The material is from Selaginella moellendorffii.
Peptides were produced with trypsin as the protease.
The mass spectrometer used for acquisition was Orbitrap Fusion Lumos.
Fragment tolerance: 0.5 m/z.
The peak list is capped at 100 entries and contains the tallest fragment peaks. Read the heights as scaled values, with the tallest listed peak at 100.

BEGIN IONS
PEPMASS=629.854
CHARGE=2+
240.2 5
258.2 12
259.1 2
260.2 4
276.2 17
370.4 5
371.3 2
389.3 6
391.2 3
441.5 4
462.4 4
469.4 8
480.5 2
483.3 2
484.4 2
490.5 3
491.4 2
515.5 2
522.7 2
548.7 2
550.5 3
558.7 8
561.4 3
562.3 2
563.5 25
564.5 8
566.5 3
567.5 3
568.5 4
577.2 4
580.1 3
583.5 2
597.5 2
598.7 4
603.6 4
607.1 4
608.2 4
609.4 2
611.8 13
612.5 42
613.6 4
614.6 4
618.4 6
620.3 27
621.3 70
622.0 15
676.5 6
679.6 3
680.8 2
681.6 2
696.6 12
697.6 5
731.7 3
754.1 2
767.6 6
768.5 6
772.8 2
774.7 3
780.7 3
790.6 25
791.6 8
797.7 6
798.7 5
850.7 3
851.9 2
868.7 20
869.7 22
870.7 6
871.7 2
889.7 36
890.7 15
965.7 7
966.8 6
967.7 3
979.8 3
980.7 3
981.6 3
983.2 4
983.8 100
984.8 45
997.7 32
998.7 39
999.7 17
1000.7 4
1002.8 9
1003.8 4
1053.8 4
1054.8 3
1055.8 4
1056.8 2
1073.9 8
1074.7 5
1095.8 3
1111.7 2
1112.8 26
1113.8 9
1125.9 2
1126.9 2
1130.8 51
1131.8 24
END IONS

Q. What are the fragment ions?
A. [(276.2, "y2"), (462.4, "y4"), (563.5, "y5"), (676.5, "y6"), (790.6, "y7"), (889.7, "y8"), (1002.8, "y9"), (1073.9, "y10"), (1130.8, "y11"), (370.4, "b4"), (583.5, "b6"), (696.6, "b7"), (797.7, "b8"), (868.7, "b9"), (983.8, "b10"), (1112.8, "b11"), (1055.8, "y10-H2O"), (679.6, "b7-NH3"), (780.7, "b8-NH3"), (850.7, "b9-H2O"), (965.7, "b10-H2O"), (1095.8, "b11-NH3"), (441.5, "a5"), (621.3, "parent-H2O++"), (564.5, "y5 M+1"), (697.6, "b7 M+1"), (791.6, "y7 M+1"), (890.7, "y8 M+1"), (984.8, "b10 M+1"), (1003.8, "y9 M+1"), (1074.7, "y10 M+1"), (1131.8, "y11 M+1")]

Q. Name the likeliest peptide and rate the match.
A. KGAIVNLTADEK (99%)

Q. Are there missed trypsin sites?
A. 1 skipped, after K1.

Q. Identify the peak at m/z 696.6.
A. The signal at m/z 696.6 is annotated b7: the first 7 residues (KGAIVNL), charge 1+.

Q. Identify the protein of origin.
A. Peptidase M16C associated domain-containing protein (SELMODRAFT_419272, D8S8E0), residues 801 to 812 (shared; other genes: 1).